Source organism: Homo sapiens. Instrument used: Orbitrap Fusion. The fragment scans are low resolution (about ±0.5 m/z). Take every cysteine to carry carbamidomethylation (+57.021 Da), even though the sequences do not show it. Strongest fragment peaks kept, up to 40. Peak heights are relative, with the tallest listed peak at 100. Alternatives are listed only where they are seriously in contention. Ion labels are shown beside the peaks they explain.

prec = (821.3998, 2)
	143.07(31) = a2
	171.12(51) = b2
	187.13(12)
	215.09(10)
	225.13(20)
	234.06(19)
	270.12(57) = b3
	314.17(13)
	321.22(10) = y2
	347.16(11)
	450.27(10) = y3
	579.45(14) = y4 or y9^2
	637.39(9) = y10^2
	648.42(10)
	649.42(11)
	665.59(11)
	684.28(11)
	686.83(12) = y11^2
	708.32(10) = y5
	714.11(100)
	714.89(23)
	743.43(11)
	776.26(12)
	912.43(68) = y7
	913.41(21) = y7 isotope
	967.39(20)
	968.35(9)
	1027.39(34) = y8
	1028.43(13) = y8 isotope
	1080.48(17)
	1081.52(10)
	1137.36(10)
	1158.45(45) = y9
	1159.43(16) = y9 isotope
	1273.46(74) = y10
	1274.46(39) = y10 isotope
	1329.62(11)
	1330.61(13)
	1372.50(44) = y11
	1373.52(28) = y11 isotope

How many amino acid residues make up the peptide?
14 residues long.

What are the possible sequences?
1. GLVVDMDGFEEER(+10)K(+8) (0.99)

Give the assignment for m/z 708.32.
The ion observed at m/z 708.32 is y5. It represents the last 5 residues (EEERK), charge 1+.

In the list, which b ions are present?
b2 and b3.

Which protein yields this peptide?
Alanine--tRNA ligase, cytoplasmic (AARS1, P49588), residues 433 to 446.